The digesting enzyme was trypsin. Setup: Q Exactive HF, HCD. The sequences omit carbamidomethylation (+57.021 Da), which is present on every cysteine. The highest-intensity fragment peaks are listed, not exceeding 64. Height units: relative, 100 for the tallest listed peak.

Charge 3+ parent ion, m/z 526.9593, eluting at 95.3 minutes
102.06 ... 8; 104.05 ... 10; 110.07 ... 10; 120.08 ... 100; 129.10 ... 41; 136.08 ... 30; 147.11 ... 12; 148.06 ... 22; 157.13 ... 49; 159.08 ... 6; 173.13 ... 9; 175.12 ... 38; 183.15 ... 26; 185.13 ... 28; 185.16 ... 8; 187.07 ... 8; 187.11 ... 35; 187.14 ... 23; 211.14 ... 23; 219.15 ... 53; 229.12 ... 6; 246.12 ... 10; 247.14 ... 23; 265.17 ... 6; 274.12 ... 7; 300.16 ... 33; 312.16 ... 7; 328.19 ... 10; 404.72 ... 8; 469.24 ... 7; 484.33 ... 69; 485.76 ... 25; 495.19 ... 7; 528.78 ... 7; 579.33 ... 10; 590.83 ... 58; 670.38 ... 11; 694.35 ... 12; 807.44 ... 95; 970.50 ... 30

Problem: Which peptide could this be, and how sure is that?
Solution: LADVPIYHADPIVR
Probability correct: 0.99

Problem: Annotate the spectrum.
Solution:
- y1, 175.12
- y4, 484.33
- y6, 670.38
- y7, 807.44
- y8, 970.50
- y8^2, 485.76
- y10^2, 590.83
- b2, 185.13
- b3, 300.16
- a2, 157.13
- AD-28 internal, 159.08
- PI-28 internal, 183.15
- AD internal, 187.07
- PI internal, 211.14
- imm. H, 110.07
- imm. Y, 136.08

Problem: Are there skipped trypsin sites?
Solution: There are none.

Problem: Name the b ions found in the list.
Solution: b2 and b3.

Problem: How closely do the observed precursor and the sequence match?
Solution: The m/z should be 526.9595 in theory, so the error is -0.3 ppm.

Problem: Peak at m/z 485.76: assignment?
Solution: The peak at m/z 485.76 is assigned to y8^2, which represents the last 8 residues (YHADPIVR), charge 2+.